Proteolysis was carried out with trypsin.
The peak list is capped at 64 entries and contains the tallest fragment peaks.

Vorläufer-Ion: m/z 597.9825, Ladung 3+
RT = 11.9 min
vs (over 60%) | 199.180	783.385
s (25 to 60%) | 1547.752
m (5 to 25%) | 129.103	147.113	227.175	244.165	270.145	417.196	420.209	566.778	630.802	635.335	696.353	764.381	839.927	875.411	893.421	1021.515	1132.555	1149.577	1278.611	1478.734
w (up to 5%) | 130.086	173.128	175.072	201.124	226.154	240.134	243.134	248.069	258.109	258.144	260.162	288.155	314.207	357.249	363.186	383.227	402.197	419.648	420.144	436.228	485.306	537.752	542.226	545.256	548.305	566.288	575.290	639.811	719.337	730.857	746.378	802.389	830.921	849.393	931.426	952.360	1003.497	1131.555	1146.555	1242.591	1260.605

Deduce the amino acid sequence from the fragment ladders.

The neutral mass of the precursor (m/z 597.9825, 3+) is 1790.926 Da.

y series, C-terminal residue first, counted from water plus a proton (19.018):
y1 147.113: +128.095 = K
y3 363.186: +216.073 = perhaps D + T, or E + S (order unknown)
y4 420.209: +57.023 = G
y5 548.305: +128.096 = K
y6 635.335: +87.030 = S
y7 764.381: +129.046 = E
y8 893.421: +129.040 = E
y9 1021.515: +128.094 = K
y10 1149.577: +128.062 = Q
y11 1278.611: +129.034 = E
y13 1478.734: +200.123 = perhaps L/I + S, or T + V (order unknown)
From the last y ion to the intact peptide (MH+): 313.20 = a gap (residues unknown)

b ladder, read from the N-terminal end, beginning with a proton (1.007):
b2 227.175: +226.168 = perhaps L/I + L/I
b3 314.207: +87.032 = S

Result: [226.168 Da]S[200.123 Da]EQKEESKG[216.073 Da]K, incomplete where a mass is shown.

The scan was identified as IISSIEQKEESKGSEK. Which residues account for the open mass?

- II: calculated 226.168, observed 226.168
- SI: calculated 200.116, observed 200.123
- SE: calculated 216.075, observed 216.073
Total: 1790.926 Da calculated, 1790.926 Da from the precursor.

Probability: 0.99
Peak assignments: y1+ 147.113 | y3+ 363.186 | y4+ 420.209 | y5+ 548.305 | y6+ 635.335 | y7+ 764.381 | y8+ 893.421 | y9+ 1021.515 | y10+ 1149.577 | y10++ 575.290 | y11+ 1278.611 | y11++ 639.811 | y12++ 696.353 | y13+ 1478.734 | y14++ 783.385 | y15++ 839.927 | b2+ 227.175 | b3+ 314.207 | y1-H2O+ 129.103 | y1-NH3+ 130.086 | y2-H2O+ 258.144 | y4-H2O+ 402.197 | y8-H2O+ 875.411 | y9-H2O+ 1003.497 | y10-H2O+ 1131.555 | y10-NH3+ 1132.555 | y10-H2O++ 566.288 | y10-NH3++ 566.778 | y11-H2O+ 1260.605 | y11-H2O++ 630.802 | y14-H2O+ 1547.752 | y15-H2O++ 830.921 | b4-H2O+ 383.227 | a2+ 199.180 | internal IS-CO 173.128 | internal SS 175.072 | internal IS 201.124 | internal IE 243.134 | internal EQ 258.109 | internal ISS-H2O 270.145 | internal ISS 288.155 | internal SSIE 417.196